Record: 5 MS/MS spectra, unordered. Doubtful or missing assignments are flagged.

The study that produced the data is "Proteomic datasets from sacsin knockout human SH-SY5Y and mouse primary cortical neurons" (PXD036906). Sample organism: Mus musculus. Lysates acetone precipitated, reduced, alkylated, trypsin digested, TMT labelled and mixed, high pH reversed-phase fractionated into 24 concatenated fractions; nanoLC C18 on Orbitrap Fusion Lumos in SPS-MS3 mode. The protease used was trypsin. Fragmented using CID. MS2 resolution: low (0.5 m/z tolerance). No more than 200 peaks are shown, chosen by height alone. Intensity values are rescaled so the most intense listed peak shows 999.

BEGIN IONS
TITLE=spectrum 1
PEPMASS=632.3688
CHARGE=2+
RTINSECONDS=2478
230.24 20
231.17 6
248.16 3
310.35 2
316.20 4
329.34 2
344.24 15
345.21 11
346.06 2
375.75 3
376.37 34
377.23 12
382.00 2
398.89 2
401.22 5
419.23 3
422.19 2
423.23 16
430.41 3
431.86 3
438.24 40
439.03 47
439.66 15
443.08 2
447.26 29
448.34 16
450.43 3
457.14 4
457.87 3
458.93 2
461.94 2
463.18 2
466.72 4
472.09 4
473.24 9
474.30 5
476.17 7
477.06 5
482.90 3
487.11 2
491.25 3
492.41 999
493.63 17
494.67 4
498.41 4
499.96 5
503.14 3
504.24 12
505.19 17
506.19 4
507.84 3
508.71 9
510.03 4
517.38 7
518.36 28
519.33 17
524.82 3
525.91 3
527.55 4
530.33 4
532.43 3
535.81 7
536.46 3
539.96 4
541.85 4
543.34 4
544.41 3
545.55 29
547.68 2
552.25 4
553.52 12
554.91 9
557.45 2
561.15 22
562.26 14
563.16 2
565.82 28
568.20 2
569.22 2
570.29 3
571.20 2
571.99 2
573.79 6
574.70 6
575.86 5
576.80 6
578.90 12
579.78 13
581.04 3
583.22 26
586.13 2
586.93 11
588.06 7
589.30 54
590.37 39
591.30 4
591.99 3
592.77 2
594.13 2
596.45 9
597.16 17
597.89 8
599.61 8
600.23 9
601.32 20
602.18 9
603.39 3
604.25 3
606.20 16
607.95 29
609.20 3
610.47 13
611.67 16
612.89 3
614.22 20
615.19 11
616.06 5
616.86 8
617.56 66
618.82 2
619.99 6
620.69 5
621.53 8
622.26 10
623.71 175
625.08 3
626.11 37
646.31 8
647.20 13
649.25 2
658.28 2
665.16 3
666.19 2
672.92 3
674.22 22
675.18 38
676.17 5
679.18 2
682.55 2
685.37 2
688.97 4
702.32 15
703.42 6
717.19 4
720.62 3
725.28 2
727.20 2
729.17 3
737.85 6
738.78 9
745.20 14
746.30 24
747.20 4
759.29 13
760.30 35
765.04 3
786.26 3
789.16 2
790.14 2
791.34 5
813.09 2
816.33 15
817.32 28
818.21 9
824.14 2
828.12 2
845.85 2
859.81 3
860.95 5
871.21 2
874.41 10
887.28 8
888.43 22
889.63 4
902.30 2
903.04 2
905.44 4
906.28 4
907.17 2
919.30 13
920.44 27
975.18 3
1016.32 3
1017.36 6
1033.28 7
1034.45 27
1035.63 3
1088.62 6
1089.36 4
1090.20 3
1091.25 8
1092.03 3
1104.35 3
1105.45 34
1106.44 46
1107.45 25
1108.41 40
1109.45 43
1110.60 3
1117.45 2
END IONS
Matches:
#1 [TMT6plex]-NC[Carbamidomethyl]GIAAAK[TMT6plex] selected as M+1 [very likely]
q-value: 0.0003; Species: Mus musculus; Residues the ladder does not order: N1-G3
Identified fragments: 376.37 y1, 447.26 y2, 518.36 y3, 589.30 y4, 561.15 b3, 674.22 b4, 623.71 parent-NH3(2+), 377.23 y1+i

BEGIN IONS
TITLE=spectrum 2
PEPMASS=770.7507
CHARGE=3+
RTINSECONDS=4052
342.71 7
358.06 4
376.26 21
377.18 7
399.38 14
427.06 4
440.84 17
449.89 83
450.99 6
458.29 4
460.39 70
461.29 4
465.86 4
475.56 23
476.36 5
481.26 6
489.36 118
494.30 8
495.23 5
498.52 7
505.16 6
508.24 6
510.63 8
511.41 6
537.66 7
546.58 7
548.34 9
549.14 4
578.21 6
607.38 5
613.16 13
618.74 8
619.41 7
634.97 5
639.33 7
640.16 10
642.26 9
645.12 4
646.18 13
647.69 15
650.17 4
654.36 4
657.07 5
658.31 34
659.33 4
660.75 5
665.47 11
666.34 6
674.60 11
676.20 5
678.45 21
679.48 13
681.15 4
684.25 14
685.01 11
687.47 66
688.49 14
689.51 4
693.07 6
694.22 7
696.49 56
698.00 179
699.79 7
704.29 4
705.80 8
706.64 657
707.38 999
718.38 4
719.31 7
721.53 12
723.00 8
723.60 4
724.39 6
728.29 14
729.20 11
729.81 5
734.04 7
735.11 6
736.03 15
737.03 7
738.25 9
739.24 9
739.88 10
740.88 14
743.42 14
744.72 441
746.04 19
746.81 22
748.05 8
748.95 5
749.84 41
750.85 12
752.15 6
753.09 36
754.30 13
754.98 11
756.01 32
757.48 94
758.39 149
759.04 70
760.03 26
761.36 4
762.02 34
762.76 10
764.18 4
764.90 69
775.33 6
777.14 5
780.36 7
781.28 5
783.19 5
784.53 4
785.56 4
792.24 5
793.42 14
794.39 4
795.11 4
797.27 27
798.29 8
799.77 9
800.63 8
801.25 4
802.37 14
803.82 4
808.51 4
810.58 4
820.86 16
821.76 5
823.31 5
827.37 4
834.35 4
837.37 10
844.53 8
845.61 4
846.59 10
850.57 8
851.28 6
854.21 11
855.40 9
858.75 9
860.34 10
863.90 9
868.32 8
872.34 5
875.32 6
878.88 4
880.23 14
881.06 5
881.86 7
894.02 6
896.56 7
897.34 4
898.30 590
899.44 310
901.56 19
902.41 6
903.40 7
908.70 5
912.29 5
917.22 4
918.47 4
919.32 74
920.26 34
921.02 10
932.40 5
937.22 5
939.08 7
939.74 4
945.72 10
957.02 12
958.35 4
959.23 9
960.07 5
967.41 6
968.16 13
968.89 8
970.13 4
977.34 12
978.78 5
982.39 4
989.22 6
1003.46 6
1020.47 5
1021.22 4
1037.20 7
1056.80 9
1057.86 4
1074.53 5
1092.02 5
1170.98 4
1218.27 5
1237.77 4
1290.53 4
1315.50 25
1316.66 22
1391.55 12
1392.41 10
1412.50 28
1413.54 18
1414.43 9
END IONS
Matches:
#1 [TMT6plex]-DGPNALTPPPTTPEW[Dioxidation]VK[TMT6plex] [very likely]
Mass error: -0.3 ppm; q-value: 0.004; Residues the ladder does not order: D1-L6, P9-T12, E14-V16
Identified fragments: 376.26 y1, 919.32 y5, 460.39 y5(2+), 1315.50 y9, 658.31 y9(2+), 1412.50 y10, 707.38 y10(2+), 757.48 y11(2+), 797.27 b6, 898.30 b7, 449.89 b7(2+), 696.49 b12(2+), 744.72 b13(2+), 698.00 y10-H2O(2+), 489.36 b8-H2O(2+), 687.47 b12-H2O(2+), 764.90 parent-H2O(3+), 377.18 y1+i, 798.29 b6+i, 899.44 b7+i, 920.26 y5+i, 1316.66 y9+i, 1413.54 y10+i

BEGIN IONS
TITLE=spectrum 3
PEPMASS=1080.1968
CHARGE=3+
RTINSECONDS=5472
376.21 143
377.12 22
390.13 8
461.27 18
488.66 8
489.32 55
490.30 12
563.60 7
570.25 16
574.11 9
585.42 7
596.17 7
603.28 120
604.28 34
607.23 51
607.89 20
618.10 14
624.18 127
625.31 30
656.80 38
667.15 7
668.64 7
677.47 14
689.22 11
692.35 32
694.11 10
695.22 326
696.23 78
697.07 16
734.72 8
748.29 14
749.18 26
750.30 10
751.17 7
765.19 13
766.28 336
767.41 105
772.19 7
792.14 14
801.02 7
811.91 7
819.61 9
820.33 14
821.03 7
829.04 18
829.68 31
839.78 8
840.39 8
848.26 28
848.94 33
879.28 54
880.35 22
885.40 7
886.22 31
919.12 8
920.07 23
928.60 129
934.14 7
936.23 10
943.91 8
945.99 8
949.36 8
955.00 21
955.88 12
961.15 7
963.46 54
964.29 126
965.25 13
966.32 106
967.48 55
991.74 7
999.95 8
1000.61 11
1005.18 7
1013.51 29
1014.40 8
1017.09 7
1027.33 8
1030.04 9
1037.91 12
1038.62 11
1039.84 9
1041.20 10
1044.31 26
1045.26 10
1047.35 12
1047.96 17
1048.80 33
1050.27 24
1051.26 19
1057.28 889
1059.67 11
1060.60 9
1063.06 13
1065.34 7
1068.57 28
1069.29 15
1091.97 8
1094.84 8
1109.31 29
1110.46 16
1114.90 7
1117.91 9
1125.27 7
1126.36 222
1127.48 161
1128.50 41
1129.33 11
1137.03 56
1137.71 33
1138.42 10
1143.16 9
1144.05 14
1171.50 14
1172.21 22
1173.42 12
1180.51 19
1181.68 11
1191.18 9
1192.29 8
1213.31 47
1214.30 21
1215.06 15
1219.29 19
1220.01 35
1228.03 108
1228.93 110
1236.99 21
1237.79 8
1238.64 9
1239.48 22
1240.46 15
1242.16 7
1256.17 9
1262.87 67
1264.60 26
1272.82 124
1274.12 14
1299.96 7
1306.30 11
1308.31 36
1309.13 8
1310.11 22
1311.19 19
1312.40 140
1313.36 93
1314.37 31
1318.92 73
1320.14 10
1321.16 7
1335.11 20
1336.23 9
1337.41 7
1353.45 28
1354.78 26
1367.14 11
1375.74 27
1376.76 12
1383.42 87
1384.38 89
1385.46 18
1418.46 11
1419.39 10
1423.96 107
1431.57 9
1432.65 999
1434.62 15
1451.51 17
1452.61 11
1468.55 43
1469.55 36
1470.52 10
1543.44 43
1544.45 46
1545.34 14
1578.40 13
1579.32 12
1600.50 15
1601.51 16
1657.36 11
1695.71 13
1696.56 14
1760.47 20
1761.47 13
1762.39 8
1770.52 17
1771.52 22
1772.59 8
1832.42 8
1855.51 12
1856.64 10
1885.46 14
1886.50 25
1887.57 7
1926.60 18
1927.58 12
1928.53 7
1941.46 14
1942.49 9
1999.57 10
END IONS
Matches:
#1 [TMT6plex]-C[Carbamidomethyl]AYAPSGNYVAC[Carbamidomethyl]GGLDNIC[Carbamidomethyl]SIYNLK[TMT6plex] [near certain]
Mass error: +0.7 ppm; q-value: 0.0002; Residues the ladder does not order: C1-Y3, P5-N8, G13-L15, S20-I21
Identified fragments: 376.21 y1, 489.32 y2, 603.28 y3, 766.28 y4, 966.32 y6, 1126.36 y7, 1239.48 y8, 1353.45 y9, 1468.55 y10, 848.26 y13(2+), 928.60 y14(2+), 964.29 y15(2+), 1013.51 y16(2+), 1272.82 y21(2+), 1308.31 y22(2+), 624.18 b3, 695.22 b4, 1050.27 b8, 1213.31 b9, 1312.40 b10, 1383.42 b11, 1543.44 b12, 1057.28 b18(2+), 1137.03 b19(2+), 1236.99 b21(2+), 1375.74 b23(2+), 1432.65 b24(2+), 749.18 y4-NH3, 1228.03 b21-H2O(2+), 377.12 y1+i, 490.30 y2+i, 604.28 y3+i, 625.31 b3+i, 696.23 b4+i, 750.30 y4-NH3+i, 767.41 y4+i, 967.48 y6+i, 1051.26 b8+i, 1127.48 y7+i, 1214.30 b9+i, 1240.46 y8+i, 1313.36 b10+i, 1384.38 b11+i, 1469.55 y10+i, 1544.45 b12+i

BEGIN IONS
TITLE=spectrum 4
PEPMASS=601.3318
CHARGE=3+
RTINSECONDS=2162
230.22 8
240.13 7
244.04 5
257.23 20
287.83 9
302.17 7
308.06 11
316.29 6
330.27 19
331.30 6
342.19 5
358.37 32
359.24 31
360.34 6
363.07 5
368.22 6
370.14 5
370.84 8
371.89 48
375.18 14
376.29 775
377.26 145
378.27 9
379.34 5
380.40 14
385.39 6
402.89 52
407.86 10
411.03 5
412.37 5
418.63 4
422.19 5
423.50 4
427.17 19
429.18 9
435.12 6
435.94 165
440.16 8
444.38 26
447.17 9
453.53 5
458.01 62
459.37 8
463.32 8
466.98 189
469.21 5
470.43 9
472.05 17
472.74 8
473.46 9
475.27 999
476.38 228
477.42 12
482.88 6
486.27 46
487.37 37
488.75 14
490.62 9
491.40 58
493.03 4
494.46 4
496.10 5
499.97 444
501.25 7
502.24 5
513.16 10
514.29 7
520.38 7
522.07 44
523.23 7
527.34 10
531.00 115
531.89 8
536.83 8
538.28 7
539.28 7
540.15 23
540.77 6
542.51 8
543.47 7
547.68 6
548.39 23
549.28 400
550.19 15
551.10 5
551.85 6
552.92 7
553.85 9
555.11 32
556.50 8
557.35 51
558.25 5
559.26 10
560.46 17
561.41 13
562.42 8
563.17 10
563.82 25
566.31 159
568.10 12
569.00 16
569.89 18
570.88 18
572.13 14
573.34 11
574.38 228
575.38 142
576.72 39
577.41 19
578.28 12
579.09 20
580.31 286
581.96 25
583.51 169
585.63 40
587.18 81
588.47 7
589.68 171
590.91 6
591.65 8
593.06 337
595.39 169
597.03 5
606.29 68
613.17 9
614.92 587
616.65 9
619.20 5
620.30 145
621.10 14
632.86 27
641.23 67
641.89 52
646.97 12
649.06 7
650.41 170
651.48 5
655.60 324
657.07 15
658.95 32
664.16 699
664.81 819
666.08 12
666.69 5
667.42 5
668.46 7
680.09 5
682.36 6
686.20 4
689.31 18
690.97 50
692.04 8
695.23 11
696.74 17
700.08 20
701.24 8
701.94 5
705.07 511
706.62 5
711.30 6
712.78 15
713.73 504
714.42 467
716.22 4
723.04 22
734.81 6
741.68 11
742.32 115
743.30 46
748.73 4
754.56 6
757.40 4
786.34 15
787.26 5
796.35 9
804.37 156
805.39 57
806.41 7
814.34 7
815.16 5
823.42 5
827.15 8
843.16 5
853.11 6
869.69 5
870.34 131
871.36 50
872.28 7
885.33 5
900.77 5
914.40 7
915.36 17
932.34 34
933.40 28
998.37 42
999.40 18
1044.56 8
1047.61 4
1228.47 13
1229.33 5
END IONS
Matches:
#1 [TMT6plex]-QQQQQQN[Deamidated]DVVK[TMT6plex] [near certain]
Mass error: -0.0 ppm; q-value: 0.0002; Species: Mus musculus; Residues the ladder does not order: N7-D8
Identified fragments: 376.29 y1, 475.27 y2, 574.38 y3, 804.37 y5, 402.89 y5(2+), 932.34 y6, 466.98 y6(2+), 531.00 y7(2+), 658.95 y9(2+), 723.04 y10(2+), 486.27 b2, 742.32 b4, 870.34 b5, 435.94 b5(2+), 998.37 b6, 499.97 b6(2+), 614.92 b8(2+), 664.81 b9(2+), 713.73 b10(2+), 548.39 b7-H2O(2+), 655.60 b9-H2O(2+), 705.07 b10-H2O(2+), 377.26 y1+i, 476.38 y2+i, 743.30 b4+i, 805.39 y5+i, 871.36 b5+i, 999.40 b6+i

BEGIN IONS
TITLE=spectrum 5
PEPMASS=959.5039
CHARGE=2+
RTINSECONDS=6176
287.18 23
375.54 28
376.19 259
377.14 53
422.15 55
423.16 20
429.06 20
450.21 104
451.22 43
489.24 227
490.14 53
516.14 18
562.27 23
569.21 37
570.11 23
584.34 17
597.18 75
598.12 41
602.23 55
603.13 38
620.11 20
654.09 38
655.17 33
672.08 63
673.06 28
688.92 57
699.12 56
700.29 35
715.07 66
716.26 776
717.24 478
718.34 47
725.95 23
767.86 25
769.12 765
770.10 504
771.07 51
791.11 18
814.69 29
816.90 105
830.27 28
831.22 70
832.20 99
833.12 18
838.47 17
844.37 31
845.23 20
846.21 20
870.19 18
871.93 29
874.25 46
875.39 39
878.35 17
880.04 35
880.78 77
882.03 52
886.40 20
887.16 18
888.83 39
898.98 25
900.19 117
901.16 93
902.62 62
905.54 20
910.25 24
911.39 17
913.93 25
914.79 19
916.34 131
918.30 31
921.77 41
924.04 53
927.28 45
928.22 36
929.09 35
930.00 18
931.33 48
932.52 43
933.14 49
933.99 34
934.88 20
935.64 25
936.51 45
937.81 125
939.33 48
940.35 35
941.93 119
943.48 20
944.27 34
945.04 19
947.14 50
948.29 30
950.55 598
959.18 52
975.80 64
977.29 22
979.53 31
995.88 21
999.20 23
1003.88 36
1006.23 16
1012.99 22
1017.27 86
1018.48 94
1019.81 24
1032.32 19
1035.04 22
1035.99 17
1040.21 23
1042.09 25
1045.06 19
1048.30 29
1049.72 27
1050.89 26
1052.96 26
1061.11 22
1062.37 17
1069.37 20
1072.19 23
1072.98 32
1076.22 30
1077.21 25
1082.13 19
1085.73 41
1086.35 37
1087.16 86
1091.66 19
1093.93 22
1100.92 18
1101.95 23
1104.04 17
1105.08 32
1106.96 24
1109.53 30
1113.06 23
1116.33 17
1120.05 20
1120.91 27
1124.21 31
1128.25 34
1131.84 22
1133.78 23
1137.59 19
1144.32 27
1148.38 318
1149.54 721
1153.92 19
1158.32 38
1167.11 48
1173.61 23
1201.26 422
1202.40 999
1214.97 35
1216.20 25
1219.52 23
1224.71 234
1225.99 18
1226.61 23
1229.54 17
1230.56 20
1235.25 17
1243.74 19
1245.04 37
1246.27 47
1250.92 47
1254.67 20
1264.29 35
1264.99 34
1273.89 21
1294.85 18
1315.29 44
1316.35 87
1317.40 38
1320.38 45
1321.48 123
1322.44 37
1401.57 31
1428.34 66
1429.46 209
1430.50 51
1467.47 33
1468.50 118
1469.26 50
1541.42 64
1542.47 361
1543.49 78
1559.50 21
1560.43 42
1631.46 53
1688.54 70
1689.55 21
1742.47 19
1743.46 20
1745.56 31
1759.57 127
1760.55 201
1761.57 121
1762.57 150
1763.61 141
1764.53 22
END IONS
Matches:
#1 [TMT6plex]-GYFGDMWDNILK[TMT6plex] selected as M+1 [likely]
#2 [TMT6plex]-GYFGDMWDN[Deamidated]ILK[TMT6plex] [long shot]
Species: Mus musculus
Identified fragments (best match): 376.19 y1, 489.24 y2, 602.23 y3, 716.26 y4, 831.22 y5, 1017.27 y6, 1148.38 y7, 1467.47 y10, 450.21 b2, 597.18 b3, 654.09 b4, 769.12 b5, 900.19 b6, 1086.35 b7, 1201.26 b8, 1315.29 b9, 1428.34 b10, 1541.42 b11, 422.15 a2, 569.21 a3, 377.14 y1+i, 451.22 b2+i, 490.14 y2+i